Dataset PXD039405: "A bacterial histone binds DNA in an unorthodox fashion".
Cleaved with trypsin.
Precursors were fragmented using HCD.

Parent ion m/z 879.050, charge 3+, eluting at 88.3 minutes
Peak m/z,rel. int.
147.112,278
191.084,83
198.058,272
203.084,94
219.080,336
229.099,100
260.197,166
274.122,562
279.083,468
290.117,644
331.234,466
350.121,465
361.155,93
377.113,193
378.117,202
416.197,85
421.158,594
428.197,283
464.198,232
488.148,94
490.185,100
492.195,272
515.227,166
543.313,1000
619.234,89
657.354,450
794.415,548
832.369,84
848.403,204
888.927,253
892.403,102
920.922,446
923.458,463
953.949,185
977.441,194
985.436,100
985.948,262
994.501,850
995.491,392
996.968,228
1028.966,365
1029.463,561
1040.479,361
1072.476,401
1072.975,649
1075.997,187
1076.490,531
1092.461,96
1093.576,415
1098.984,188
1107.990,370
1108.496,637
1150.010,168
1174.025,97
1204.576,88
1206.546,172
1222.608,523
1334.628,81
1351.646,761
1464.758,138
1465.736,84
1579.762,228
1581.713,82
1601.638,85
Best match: AAM(ox)MASSEGGM(ox)DIEEVAEHNPDAIK
Confidence: possible
Could also be: AAMM(ox)ASSEGGM(ox)DIEEVAEHNPDAIK - possible
Same sequence; the site is what is uncertain.
Protein match: Succinate--CoA ligase [ADP-forming] subunit beta (sucC, Q6MGW1)
Organism: Bdellovibrio bacteriovorus
Neutral mass: 2634.128 Da
Peak identities, taking the likeliest candidate:
147.11	y1
191.08	AM(ox)-CO internal
203.08	MA internal
219.08	AM(ox) internal
260.20	y2
279.08	M(ox)M internal
290.12	b3
331.23	y3
350.12	AM(ox)M internal
377.11	GGM(ox)D internal
421.16	b4
428.20	b5-CH4SO
464.20	a5
492.20	b5
515.23	b6-CH4SO
543.31	y5
657.35	y6
794.42	y7
888.93	y17-CH4SO++
892.40	y16++
920.92	y17++
923.46	y8
985.44	y18++
994.50	y9
1028.97	y19++
1029.46	y19++ isotope
1040.48	y20-CH4SO++
1072.48	y20++
1072.98	y20++ isotope
1076.00	y21-CH4SO++
1093.58	y10
1098.98	y21-H2O++
1107.99	y21++
1108.50	y21++ isotope
1222.61	y11
1334.63	y12-NH3
1351.65	y12
1579.76	y14